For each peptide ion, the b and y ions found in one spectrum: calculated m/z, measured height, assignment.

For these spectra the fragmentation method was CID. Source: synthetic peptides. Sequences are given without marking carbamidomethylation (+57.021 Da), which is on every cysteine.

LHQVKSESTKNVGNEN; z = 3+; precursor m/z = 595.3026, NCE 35
(251.1503,2800) b2
(262.1034,100) y2
(376.1463,200) y3
(379.2088,600) b3
(411.7271,600) b7++
(433.1678,500) y4
(455.2431,300) b8++
(478.2773,400) b4
(481.7305,200) y9++
(505.7669,300) b9++
(532.2361,500) y5
(546.2518,1100) y10++
(569.8144,800) b10++
(589.7678,1200) y11++
(606.3722,300) b5
(626.8359,500) b11++
(646.2791,300) y6
(653.8153,300) y12++
(676.3701,3100) b12++
(693.4042,200) b6
(703.3495,800) y13++
(704.8808,1700) b13++
(761.9023,2900) b14++
(767.3788,6000) y14++
(774.3741,300) y7
(822.4468,300) b7
(826.4235,9999) b15++
(835.9083,600) y15++
(875.4218,300) y8
(962.4537,300) y9
(1010.5266,100) b9

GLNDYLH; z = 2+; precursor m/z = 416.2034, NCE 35
(156.0768,200) y1
(171.1128,2700) b2
(269.1608,300) y2
(285.1557,400) b3
(331.1506,1500) y5++
(387.6927,300) y6++
(400.1827,500) b4
(432.2242,700) y3
(547.2511,1400) y4
(563.2460,100) b5
(661.2940,9999) y5
(676.3301,100) b6

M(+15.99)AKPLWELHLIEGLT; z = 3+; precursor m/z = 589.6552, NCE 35
(419.2137,200) y4
(512.7873,400) y9++
(561.7919,300) b9++
(618.3339,300) b10++
(674.8759,1100) b11++
(739.3972,700) b12++
(767.9080,3401) b13++
(810.4614,300) y14++
(824.4500,9999) b14++
(872.4335,200) b7

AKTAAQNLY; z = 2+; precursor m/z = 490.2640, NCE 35
(182.0812,3798) y1
(200.1394,1400) b2
(295.1652,900) y2
(301.1870,200) b3
(343.1850,200) b7++
(372.2242,1400) b4
(399.7271,3200) b8++
(409.2082,1999) y3
(443.2613,1899) b5
(454.7455,200) y8++
(537.2667,1500) y4
(571.3198,3200) b6
(608.3038,1500) y5
(679.3409,400) y6
(685.3628,1700) b7
(780.3887,2199) y7
(798.4468,9999) b8

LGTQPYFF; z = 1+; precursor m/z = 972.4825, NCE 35
(313.1547,1379) y2
(400.2191,517) b4
(497.2718,172) b5
(573.2708,9999) y4
(660.3351,1551) b6
(701.3293,517) y5
(807.4036,2585) b7

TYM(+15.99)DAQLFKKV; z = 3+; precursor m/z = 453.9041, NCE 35
(246.1812,300) y2
(265.1183,1000) b2
(317.7180,200) y5++
(374.2762,300) y3
(381.7473,300) y6++
(412.1537,300) b3
(417.2658,1300) y7++
(474.7793,1300) y8++
(521.3446,400) y4
(527.1806,200) b4
(548.2970,9999) y9++
(598.2177,300) b5
(621.8130,300) b10++
(629.8287,2500) y10++
(634.4286,400) y5
(726.2763,200) b6
(833.5244,100) y7

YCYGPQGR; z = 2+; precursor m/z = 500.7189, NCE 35
(232.1404,500) y2
(324.1013,4299) b2
(339.1719,100) y6++
(419.1872,1000) y7++
(457.2518,1200) y4
(487.1646,1300) b3
(514.2732,3501) y5
(544.1860,500) b4
(677.3365,9999) y6
(769.2974,400) b6
(826.3188,100) b7
(837.3672,300) y7

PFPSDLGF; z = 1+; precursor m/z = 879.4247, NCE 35
(429.2133,200) b4
(544.2402,1100) b5
(635.3035,9999) y6
(657.3243,1800) b6
(714.3457,1100) b7
(782.3719,600) y7

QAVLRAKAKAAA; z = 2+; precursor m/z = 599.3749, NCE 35
(200.1030,800) b2
(299.1714,700) b3
(360.2242,400) y4
(384.2480,100) b7++
(393.7509,200) y8++
(412.2554,100) b4
(419.7665,500) b8++
(431.2613,700) y5
(450.2929,200) y9++
(483.8140,4699) b9++
(499.8271,200) y10++
(519.3326,3999) b10++
(535.3456,200) y11++
(554.8511,9999) b11++
(559.3562,900) y6
(568.3566,1999) b5
(639.3937,200) b6
(767.4886,2400) b7
(786.4944,600) y8
(838.5258,2300) b8
(899.5785,400) y9
(966.6207,400) b9
(998.6469,500) y10

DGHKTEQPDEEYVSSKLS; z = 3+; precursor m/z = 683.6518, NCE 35
(219.1339,339) y2
(310.1146,509) b3
(310.6843,339) y6++
(347.2289,339) y3
(398.6828,678) b7++
(434.2609,678) y4
(438.2096,678) b4
(447.2092,509) b8++
(504.7227,1356) b9++
(521.2930,3052) y5
(539.2573,678) b5
(569.2440,3220) b10++
(578.7720,1695) y10++
(620.3614,4408) y6
(627.2985,3220) y11++
(633.7653,5935) b11++
(668.2998,2883) b6
(691.3277,339) y12++
(715.2969,5086) b12++
(755.8490,1864) y13++
(764.8312,3220) b13++
(783.4247,2713) y7
(796.3584,3390) b7
(806.3729,509) y14++
(808.3472,3052) b14++
(851.8632,1864) b15++
(870.4203,1356) y15++
(893.4112,509) b8
(912.4673,1526) y8
(915.9106,9999) b16++
(938.9498,339) y16++
(967.4605,339) y17++
(972.4527,5935) b17++
(1008.4381,339) b9
(1041.5099,847) y9
(1137.4807,339) b10
(1253.5896,339) y11
(1266.5233,170) b11

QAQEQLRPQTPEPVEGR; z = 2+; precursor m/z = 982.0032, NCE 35
(361.1830,323) y3
(457.2041,323) b4
(460.2514,323) y4
(540.2833,484) b9++
(557.3042,9999) y5
(585.2627,161) b5
(633.3335,323) y11++
(639.3335,161) b11++
(686.3468,323) y6
(689.8755,645) y12++
(703.8548,645) b12++
(753.9048,5322) y13++
(783.3995,2580) y7
(801.9153,161) b14++
(818.4261,645) y14++
(854.4479,2903) b7
(866.4366,968) b15++
(882.4554,1451) y15++
(884.4472,1129) y8
(894.9474,645) b16++
(917.9739,5966) y16++
(951.5007,5483) b8
(1079.5592,1129) b9
(1109.5586,7904) y10
(1180.6069,806) b10
(1378.7438,806) y12
(1406.7023,6127) b12
(1602.8235,323) b14
(1731.8661,2741) b15
(1788.8875,484) b16

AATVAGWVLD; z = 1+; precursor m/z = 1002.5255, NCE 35
(343.1976,714) b4
(414.2347,1428) b5
(471.2562,357) b6
(532.2766,714) y4
(589.2980,357) y5
(657.3355,5000) b7
(660.3351,3215) y6
(756.4039,9643) b8
(759.4036,1071) y7
(860.4512,1786) y8
(869.4880,9999) b9
(931.4883,714) y9